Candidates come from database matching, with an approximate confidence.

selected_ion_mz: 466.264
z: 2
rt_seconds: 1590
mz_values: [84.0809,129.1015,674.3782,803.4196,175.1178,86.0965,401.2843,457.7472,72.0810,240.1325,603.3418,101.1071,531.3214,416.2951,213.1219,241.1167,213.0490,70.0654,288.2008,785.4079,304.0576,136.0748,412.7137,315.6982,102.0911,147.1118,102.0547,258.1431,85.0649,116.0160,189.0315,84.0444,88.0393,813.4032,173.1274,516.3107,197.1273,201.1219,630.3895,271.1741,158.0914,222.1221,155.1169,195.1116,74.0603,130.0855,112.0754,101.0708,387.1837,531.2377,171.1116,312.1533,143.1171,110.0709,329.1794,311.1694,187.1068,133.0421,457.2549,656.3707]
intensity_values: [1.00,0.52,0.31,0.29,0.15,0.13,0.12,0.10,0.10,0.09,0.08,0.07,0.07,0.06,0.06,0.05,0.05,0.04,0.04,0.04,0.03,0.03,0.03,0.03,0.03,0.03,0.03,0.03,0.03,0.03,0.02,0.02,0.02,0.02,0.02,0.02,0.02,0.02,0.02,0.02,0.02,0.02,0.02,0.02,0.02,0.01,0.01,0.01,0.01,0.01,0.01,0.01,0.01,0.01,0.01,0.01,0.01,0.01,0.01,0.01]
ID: KEASDLLR
ID confidence: 99%
Modified residues: none
Backbone bonds with an ion: 7 of 7
Protein match: EF-hand domain-containing protein (A0A671W847)
Protein positions: 31-38
Protein's organism: Sparus aurata
Assigned peaks:
- y1, 175.1178
- y2, 288.2008
- y3, 401.2843
- y4, 516.3107
- y5, 603.3418
- y6, 674.3782
- y7, 803.4196
- b2, 258.1431
- b3, 329.1794
- b5, 531.2377
- y1-NH3, 158.0914
- y2-NH3, 271.1741
- y6-H2O, 656.3707
- y7-H2O, 785.4079
- b2-H2O, 240.1325
- b2-NH3, 241.1167
- b3-H2O, 311.1694
- b3-NH3, 312.1533
- a1, 101.1071
- prec-H2O++, 457.2549
- prec-NH3++, 457.7472
- int ASDL, 387.1837
- E-H2O immonium, 84.0444
- K-NH3 immonium, 84.0809
- L/I immonium, 86.0965
- D immonium, 88.0393
- E immonium, 102.0547

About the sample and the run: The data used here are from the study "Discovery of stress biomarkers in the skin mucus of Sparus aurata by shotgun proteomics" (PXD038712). Organism: Sparus aurata. The sample: material: skin mucus; treatment: hypoxia. Digestion was done with trypsin. The experiment used Q Exactive as its mass spectrometer.